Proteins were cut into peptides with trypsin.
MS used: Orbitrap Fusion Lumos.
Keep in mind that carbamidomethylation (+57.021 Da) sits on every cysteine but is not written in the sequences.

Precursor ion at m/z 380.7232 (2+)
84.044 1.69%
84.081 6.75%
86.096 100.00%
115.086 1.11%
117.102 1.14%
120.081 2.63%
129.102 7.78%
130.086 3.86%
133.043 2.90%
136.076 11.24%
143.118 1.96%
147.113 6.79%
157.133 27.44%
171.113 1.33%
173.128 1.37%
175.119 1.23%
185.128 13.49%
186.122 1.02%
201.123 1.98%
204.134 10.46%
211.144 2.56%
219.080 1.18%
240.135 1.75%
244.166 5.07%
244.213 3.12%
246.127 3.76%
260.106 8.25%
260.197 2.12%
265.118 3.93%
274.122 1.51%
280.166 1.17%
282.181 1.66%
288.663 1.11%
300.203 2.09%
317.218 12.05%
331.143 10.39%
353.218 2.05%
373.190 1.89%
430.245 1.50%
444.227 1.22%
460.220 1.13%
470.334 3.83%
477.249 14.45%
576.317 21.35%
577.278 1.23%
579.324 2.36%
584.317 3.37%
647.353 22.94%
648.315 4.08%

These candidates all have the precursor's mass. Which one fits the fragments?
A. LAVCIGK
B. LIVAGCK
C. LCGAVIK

A, that is, LAVCIGK.

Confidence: 0.99
Marked peaks: immonium L/I 86.10, a2 157.13, y6 647.35, y5 576.32, y4 477.25, b2 185.13, y3 317.22, y2 204.13, internal AVC 331.14, internal VC 260.11, y1-H2O 129.10, y1 147.11, immonium K-NH3 84.08, y1-NH3 130.09, internal CI-CO 246.13, immonium C(cam) 133.04, internal AV-CO 143.12, internal VCI 373.19, internal CI 274.12, internal AV 171.11, b4 444.23, y4-NH3 460.22, y5++ 288.66, y2-H2O 186.12